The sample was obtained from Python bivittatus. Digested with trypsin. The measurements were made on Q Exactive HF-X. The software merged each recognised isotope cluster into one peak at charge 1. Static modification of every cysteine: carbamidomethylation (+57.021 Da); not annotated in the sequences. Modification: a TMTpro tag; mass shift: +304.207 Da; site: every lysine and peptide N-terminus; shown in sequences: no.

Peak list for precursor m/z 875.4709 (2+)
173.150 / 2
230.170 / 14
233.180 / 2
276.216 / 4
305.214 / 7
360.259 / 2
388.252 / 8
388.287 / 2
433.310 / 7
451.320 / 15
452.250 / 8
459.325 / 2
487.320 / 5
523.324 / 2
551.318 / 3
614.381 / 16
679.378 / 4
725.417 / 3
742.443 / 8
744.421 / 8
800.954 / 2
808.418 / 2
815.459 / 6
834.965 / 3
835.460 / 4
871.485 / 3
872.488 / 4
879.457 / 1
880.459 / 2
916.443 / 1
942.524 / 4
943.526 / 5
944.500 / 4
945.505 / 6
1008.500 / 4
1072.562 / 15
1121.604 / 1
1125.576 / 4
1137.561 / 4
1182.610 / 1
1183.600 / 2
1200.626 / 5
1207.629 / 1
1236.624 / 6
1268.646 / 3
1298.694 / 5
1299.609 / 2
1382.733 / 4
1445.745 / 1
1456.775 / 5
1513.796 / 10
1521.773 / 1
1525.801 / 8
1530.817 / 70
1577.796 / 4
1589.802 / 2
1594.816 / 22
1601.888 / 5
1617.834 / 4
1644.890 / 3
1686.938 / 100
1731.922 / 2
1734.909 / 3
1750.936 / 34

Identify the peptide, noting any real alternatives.
M(ox)VQEAEQYK
Match confidence: confident
Lower-ranked matches: none close

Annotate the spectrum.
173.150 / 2 none
230.170 / 14 none
233.180 / 2 none
276.216 / 4 none
305.214 / 7 cleaved tag
360.259 / 2 none
388.252 / 8 none
388.287 / 2 none
433.310 / 7 y(1)-H2O+
451.320 / 15 y(1)+
452.250 / 8 b(1)+
459.325 / 2 none
487.320 / 5 b(2)-CH4SO+
523.324 / 2 a(2)+
551.318 / 3 b(2)+
614.381 / 16 y(2)+
679.378 / 4 b(3)+
725.417 / 3 y(3)-NH3+
742.443 / 8 y(3)+
744.421 / 8 b(4)-CH4SO+
800.954 / 2 none
808.418 / 2 b(4)+
815.459 / 6 b(5)-CH4SO+
834.965 / 3 none
835.460 / 4 none
871.485 / 3 y(4)+
872.488 / 4 none
879.457 / 1 b(5)+
880.459 / 2 none
916.443 / 1 none
942.524 / 4 y(5)+
943.526 / 5 y(5)+ 13C
944.500 / 4 b(6)-CH4SO+
945.505 / 6 none
1008.500 / 4 b(6)+
1072.562 / 15 b(7)-CH4SO+
1121.604 / 1 none
1125.576 / 4 none
1137.561 / 4 none
1182.610 / 1 none
1183.600 / 2 none
1200.626 / 5 none
1207.629 / 1 none
1236.624 / 6 none
1268.646 / 3 none
1298.694 / 5 y(8)+
1299.609 / 2 none
1382.733 / 4 none
1445.745 / 1 none
1456.775 / 5 none
1513.796 / 10 none
1521.773 / 1 none
1525.801 / 8 none
1530.817 / 70 none
1577.796 / 4 none
1589.802 / 2 none
1594.816 / 22 none
1601.888 / 5 none
1617.834 / 4 none
1644.890 / 3 none
1686.938 / 100 none
1731.922 / 2 none
1734.909 / 3 none
1750.936 / 34 none

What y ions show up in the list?
y1, y2, y3, y4, y5 and y8.